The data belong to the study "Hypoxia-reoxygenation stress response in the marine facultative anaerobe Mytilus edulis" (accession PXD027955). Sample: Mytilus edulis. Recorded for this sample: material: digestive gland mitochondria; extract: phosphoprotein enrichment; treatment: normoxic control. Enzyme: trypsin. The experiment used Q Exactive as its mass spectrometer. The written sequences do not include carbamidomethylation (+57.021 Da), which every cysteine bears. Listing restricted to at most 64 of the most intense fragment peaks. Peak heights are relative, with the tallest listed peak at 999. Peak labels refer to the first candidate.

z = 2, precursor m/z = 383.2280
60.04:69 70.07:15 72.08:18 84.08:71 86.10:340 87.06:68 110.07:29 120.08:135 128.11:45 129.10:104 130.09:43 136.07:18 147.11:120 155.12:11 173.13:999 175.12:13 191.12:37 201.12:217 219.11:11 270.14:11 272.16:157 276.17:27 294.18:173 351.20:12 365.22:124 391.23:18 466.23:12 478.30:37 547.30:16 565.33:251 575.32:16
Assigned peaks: y1 +K 147.11; y2 +F 294.18; y3 +A 365.22; y4 +L 478.30; y5 +S 565.33; b2 +SL 201.12; y1-18 129.10; y1-17 130.09; y2-18 276.17; b3-18 270.14; a1 60.04; a2 173.13; internal AF-28 191.12; internal AF 219.11; internal SLA 272.16; imm. K-17 84.08; imm. L/I 86.10; imm. F 120.08
Putative peptide: SLSLAFK [0.99]
Mods: none; Formula: C36H60N8O10; Theoretical neutral mass: 764.4432 Da; Bond coverage: 5 of 6; Neutral mass: 764.441 Da; Order not fixed by the main ion series: S1-L2